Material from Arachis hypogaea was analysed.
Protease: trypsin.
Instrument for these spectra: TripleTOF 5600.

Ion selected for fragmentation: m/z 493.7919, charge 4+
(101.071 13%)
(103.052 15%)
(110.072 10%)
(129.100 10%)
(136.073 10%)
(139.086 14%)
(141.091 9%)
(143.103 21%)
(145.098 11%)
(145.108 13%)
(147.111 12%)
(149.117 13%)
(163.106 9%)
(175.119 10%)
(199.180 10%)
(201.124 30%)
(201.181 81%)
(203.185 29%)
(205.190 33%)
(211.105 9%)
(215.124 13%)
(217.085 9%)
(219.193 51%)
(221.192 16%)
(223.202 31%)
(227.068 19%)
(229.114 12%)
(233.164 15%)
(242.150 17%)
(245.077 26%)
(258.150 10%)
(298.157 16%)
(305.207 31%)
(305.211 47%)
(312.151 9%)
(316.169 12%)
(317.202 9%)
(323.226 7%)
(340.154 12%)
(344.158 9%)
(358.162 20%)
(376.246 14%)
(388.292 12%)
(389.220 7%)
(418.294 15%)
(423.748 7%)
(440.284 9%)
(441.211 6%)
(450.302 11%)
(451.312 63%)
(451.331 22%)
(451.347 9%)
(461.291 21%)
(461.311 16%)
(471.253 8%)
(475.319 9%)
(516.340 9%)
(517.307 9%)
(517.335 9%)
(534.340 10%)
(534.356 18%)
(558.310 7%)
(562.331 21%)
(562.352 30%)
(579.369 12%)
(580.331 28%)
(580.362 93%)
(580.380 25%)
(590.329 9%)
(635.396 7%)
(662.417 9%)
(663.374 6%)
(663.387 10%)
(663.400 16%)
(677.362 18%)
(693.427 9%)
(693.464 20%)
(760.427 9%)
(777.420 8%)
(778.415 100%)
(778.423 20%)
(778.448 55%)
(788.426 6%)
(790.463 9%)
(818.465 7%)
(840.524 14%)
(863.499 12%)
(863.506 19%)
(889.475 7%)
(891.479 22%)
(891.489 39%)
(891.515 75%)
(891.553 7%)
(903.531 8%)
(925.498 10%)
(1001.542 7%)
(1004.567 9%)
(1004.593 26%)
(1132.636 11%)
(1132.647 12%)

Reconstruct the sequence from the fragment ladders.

Since the precursor at m/z 493.7919 has charge 4+, its neutral mass is 1971.138 Da.

y fragments, read from the C-terminus, starting with one water and one proton (19.018):
y1 451.312: +432.294 = K(+304.21)
y2 580.362: +129.050 = E
y4 840.524: +260.162 = possibly F + L/I
The whole peptide (MH+) lies 1131.62 above the last y ion, matching a gap, left open

Series: b; read from: N-terminus; start: a proton (1.007):
b2 534.356: +533.349 = possibly K(+304.21) + T
b3 663.400: +129.044 = E
b4 778.423: +115.023 = D
b5 891.515: +113.092 = L/I
b6 1004.593: +113.078 = L/I
b7 1132.647: +128.054 = Q

Reading, N- to C-terminus: (533.349 Da)EDLLQ(260.162 Da)EK(itraq8) (unresolved stretches are given as masses). Any L could be I.

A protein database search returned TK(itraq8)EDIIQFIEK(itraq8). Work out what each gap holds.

- TK(itraq8): calculated 533.348, observed 533.349
- FI: calculated 260.152, observed 260.162
The peptide's calculated mass is 1971.150 Da.

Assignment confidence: confident
Fragment assignments: y1+ (451.312); y2+ (580.362); y4+ (840.524); b2+ (534.356); b3+ (663.400); b4+ (778.423); b5+ (891.515); b6+ (1004.593); b7+ (1132.647); y2-H2O+ (562.352); b2-H2O+ (516.340); b2-NH3+ (517.335); b4-H2O+ (760.427); b7-NH3++ (558.310); a3+ (635.396); EDI internal (358.162); IQF internal (389.220); K(itraq8)EDI internal (790.463); Imm-Q (101.071); cleaved tag (305.211)